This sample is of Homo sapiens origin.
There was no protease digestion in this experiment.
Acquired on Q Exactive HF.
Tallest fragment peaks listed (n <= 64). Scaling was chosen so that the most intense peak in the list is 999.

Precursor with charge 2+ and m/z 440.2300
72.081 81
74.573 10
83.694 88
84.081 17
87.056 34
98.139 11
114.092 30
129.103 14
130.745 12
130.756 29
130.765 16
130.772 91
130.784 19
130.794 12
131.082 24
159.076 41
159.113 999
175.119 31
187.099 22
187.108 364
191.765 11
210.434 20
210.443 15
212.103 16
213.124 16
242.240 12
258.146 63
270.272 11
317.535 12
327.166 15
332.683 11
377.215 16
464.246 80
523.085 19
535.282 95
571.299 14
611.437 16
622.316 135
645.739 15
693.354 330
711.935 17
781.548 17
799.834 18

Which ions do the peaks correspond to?
72.081 immonium V; 131.082 AS-CO internal; 159.076 AS internal; 159.113 a2; 175.119 y1; 187.108 b2; 258.146 b3; 327.166 b4-H2O; 377.215 y3; 464.246 y4; 535.282 y5; 622.316 y6; 693.354 y7

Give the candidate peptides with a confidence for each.
1. SVASASTTR [99%]

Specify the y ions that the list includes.
y1, y3, y4, y5, y6 and y7.

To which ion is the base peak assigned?
The ion a2 gives the peak at m/z 159.113; it corresponds to the first 2 residues (SV), charge 1+, minus CO.